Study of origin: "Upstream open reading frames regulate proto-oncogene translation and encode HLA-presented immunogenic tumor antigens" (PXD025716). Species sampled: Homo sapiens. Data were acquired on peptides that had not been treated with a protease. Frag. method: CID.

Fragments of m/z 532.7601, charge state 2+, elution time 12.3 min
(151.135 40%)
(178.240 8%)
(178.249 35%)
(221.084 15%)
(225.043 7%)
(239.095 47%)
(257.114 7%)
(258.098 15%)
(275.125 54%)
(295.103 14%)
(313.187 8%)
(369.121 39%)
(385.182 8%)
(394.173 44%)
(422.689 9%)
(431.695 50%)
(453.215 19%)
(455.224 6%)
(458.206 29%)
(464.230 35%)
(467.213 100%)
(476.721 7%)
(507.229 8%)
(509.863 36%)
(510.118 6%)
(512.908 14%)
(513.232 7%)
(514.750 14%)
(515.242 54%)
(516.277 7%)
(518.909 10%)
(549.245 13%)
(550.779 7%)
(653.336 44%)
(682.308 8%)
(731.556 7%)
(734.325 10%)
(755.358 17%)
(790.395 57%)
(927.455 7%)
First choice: HHHHGQQAL, probability 0.99
Molecular formula: C45H65N19O12; Calculated mass: 1063.5060 Da; Mass error: -0.3 ppm; Matched intensity: 52%; Cleavages seen: 7 of 8; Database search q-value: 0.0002; From protein: Dual specificity tyrosine-phosphorylation-regulated kinase 1A (DYRK1A, Q13627); Species: Homo sapiens; Measured neutral mass: 1063.506 Da; Order not fixed by the main ion series: G5-Q6
Labelled peaks: b8++ at 467.21 | y7+ at 790.40 | b2+ at 275.13 | b7++ at 431.70 | y6+ at 653.34 | b3-H2O+ at 394.17 | y8++ at 464.23 | b8-H2O++ at 458.21 | b4+ at 549.25 | b6+ at 734.33 | b7-H2O++ at 422.69 | y3-H2O+ at 313.19 | int GQQA at 385.18 | y8+ at 927.46 | y5+ at 516.28 | b2-H2O+ at 257.11